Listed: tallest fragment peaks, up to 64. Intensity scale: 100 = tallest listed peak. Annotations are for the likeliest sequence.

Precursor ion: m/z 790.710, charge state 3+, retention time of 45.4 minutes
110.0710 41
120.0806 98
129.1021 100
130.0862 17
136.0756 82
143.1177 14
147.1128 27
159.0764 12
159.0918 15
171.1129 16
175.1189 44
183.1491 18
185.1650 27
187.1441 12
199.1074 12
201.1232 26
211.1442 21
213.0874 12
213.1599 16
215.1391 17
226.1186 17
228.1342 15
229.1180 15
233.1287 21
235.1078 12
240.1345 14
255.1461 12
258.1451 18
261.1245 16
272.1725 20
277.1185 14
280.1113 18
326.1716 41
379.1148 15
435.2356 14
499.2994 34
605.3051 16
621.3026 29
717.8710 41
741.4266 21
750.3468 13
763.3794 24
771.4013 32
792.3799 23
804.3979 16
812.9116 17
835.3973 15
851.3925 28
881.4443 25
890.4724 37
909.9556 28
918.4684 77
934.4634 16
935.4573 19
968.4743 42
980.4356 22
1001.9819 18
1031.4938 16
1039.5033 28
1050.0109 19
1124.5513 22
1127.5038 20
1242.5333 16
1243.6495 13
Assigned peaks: no ion series assigned
Rank 1: unidentified

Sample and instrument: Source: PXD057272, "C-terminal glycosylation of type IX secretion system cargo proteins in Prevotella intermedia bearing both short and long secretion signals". Sample species: Prevotella intermedia ATCC 25611 = DSM 20706. Sample conditions: strain: ATCC 25611; medium: brain-heart infusion and tryptic soy broth with hemin, vitamin K and cysteine; time: 24 h growth. Proteolytic enzyme: trypsin. Instrument used: Orbitrap Fusion Lumos.